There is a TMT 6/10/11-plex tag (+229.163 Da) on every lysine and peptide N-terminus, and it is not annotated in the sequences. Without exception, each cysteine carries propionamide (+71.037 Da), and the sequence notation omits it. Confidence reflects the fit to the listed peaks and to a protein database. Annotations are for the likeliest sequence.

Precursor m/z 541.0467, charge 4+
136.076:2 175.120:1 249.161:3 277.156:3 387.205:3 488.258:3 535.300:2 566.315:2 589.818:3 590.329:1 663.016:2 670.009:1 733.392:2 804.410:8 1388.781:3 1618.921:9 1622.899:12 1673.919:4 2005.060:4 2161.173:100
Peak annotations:
  175.12 y1
  1388.78 y9
  1673.92 y11
  488.26 b2
  387.21 b4++
  2161.17 p
  136.08 Y immonium
Top candidate: EEERPLPEKEYQR [very likely]
Mods: only the fixed ones; Formula: C89[13C]8H155N23[15N]2O30; Error: -0.2 ppm; Share of listed intensity explained: 69%; Backbone bonds with an ion: 3 of 12; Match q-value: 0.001; Protein's organism: Mus musculus; Neutral mass: 2160.158 Da; Order not fixed by the main ion series: E1-E2, E3-R4, P5-Q12

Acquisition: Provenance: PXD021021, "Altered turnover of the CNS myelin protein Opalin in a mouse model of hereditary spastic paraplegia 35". The sample was sourced from Mus musculus. Sample details: material: brain myelin; mixed conditions: wild type and FA2H knockout at 6, 13 and 17 months. Enzymatic digestion was performed using trypsin. The measurements were made on LTQ Orbitrap Velos. Fragment m/z values are singly charged equivalents where a charge could be assigned, and as recorded otherwise.